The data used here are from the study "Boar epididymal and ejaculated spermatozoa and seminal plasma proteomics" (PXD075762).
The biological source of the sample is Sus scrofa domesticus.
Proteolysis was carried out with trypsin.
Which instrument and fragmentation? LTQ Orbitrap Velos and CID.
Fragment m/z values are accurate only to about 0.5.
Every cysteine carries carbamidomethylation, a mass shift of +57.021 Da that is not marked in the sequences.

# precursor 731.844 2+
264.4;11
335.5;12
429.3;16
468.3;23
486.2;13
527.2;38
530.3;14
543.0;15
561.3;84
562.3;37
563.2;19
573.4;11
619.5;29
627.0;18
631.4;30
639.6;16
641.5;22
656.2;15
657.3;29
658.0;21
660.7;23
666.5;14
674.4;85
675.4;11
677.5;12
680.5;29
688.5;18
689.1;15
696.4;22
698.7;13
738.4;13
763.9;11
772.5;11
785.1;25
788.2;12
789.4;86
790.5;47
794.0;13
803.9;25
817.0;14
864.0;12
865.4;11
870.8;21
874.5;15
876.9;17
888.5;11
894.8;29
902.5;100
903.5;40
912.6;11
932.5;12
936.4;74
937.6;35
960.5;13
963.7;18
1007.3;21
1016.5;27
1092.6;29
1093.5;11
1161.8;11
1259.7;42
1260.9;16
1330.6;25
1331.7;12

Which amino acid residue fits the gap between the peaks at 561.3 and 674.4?
The step is 113.1; leucine or isoleucine (L/I) has residue mass 113.1 and matches it.

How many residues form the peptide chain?
The peptide has 13 residues.

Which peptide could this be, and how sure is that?
IQEGVFDINNEAN (99%)

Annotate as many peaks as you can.
b5 at 527.2 | y5 at 561.3 | y5 iso1 at 562.3 | b6-NH3 or y6-NH3 at 657.3 | y6 at 674.4 | y6 iso1 at 675.4 | y7 or b7 at 789.4 | b8 at 902.5 | b8 iso1 at 903.5 | y8 at 936.4 | y8 iso1 at 937.6 | b9 at 1016.5 | y10 at 1092.6 | y10 iso1 at 1093.5 | b11 at 1259.7 | b11 iso1 at 1260.9 | b12 at 1330.6 | b12 iso1 at 1331.7

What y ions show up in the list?
y5, y6, y8 and y10.

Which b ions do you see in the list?
b5, b8, b9, b11 and b12.

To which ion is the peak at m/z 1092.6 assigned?
The ion observed at m/z 1092.6 is y10. It represents the last 10 residues (GVFDINNEAN), charge 1+.

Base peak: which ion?
m/z 902.5 is due to b8, that is, the first 8 residues (IQEGVFDI), charge 1+.